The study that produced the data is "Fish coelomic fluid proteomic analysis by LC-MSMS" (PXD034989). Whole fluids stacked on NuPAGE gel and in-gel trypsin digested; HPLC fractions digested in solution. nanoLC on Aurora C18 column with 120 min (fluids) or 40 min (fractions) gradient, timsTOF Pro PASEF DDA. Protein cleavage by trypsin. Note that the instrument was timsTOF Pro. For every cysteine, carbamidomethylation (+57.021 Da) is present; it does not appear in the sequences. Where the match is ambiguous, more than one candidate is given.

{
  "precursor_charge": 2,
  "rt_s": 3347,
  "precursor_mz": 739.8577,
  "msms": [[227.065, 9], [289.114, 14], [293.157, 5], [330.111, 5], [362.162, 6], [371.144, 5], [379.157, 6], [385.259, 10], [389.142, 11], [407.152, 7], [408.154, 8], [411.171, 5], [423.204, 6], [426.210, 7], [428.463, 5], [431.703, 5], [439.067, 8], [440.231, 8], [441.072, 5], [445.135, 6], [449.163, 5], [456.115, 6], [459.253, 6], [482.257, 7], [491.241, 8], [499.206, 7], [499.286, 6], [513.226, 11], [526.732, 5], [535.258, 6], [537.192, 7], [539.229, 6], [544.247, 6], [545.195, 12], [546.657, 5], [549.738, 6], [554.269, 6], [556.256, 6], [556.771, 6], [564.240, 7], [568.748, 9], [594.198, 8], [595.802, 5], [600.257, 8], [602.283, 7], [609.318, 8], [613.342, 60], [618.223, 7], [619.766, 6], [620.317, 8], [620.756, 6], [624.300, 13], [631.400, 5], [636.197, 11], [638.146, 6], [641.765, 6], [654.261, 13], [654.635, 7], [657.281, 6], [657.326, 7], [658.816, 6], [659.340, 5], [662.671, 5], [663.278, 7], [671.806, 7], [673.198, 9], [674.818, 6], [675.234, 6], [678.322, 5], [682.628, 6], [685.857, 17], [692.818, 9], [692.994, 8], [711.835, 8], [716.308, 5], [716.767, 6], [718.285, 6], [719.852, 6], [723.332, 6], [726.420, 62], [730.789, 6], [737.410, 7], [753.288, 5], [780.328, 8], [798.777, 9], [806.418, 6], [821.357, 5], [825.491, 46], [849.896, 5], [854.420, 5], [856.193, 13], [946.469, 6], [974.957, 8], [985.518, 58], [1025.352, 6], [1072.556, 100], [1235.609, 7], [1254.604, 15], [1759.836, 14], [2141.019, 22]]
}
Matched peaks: 227.065 [b2-NH3], 379.157 [a3], 389.142 [b3-H2O], 407.152 [b3], 609.318 [y10-H2O(2+)], 636.197 [b5-H2O], 726.420 [y6], 753.288 [b6], 825.491 [y7], 985.518 [y8], 1072.556 [y9], 1235.609 [y10]
First choice: NEYSCVVKHQSK
Est. probability: 0.90
Alternative assignments: none
Modified residues: only the fixed ones
Calculated monoisotopic mass: 1477.6984 Da
Precursor neutral mass: 1477.701 Da
Order taken from the database: N1-E2, V7-K12